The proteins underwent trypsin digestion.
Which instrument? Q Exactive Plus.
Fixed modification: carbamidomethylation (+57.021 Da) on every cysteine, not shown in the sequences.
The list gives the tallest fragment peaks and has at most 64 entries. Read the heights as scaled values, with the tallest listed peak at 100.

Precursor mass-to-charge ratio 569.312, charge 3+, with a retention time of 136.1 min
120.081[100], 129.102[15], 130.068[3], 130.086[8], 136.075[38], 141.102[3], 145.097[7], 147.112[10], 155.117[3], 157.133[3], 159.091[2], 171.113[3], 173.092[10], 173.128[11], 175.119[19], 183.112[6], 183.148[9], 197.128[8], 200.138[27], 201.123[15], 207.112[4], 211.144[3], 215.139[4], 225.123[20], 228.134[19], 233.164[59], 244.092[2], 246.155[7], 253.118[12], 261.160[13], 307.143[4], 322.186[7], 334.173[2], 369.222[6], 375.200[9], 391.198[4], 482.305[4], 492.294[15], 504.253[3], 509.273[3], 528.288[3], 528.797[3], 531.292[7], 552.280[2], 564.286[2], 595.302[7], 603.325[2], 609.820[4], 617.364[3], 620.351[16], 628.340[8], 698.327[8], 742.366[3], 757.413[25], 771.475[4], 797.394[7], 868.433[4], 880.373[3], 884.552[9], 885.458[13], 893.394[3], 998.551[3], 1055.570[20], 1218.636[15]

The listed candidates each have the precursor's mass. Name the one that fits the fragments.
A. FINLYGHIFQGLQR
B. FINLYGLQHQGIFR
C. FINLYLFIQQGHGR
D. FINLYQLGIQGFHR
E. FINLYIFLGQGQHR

Answer B: FINLYGLQHQGIFR.

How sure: near certain
Annotated peaks: imm. F = 120.081, imm. Y = 136.075, internal GL = 171.113, y1 = 175.119, internal IN-CO = 200.138, internal IN = 228.134, a2 = 233.164, b2 = 261.160, y2 = 322.186, internal LYG = 334.173, b3 = 375.200, internal NLY = 391.198, y4 = 492.294, y9++ = 528.288, y5-NH3 = 603.325, y10++ = 609.820, y5 = 620.351, y6 = 757.413, y7-NH3 = 868.433, y7 = 885.458, y8 = 998.551, y9 = 1055.570, y10 = 1218.636